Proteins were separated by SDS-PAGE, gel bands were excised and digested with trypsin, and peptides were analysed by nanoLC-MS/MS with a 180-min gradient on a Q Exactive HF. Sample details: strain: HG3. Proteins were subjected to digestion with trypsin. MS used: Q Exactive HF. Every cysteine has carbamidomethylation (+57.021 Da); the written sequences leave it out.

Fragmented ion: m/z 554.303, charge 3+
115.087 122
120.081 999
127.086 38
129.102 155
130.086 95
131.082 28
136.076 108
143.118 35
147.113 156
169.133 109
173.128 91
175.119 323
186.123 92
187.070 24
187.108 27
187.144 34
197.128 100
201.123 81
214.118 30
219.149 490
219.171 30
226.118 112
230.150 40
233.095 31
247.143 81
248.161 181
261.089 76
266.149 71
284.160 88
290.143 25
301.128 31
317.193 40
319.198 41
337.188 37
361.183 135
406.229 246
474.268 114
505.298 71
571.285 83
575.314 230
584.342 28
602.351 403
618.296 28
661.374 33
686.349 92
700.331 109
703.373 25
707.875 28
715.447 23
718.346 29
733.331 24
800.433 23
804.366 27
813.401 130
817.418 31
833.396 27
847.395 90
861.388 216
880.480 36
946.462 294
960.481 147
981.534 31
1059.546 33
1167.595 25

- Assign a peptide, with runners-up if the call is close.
  VFGERIDEIPVSATK - 0.99

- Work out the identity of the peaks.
  120.081 -> immonium F, 129.102 -> y1-H2O, 130.086 -> y1-NH3, 147.113 -> y1, 169.133 -> internal PV-CO, 187.070 -> internal GE, 187.108 -> internal VS, 197.128 -> internal PV, 219.149 -> a2, 230.150 -> y2-H2O, 247.143 -> b2, 248.161 -> y2, 266.149 -> internal PVS-H2O, 284.160 -> internal PVS, 319.198 -> y3, 406.229 -> y4, 505.298 -> y5, 584.342 -> y6-H2O, 602.351 -> y6, 707.875 -> y13(2+), 817.418 -> b7, 946.462 -> b8, 1059.546 -> b9

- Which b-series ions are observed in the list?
  b2, b7, b8 and b9.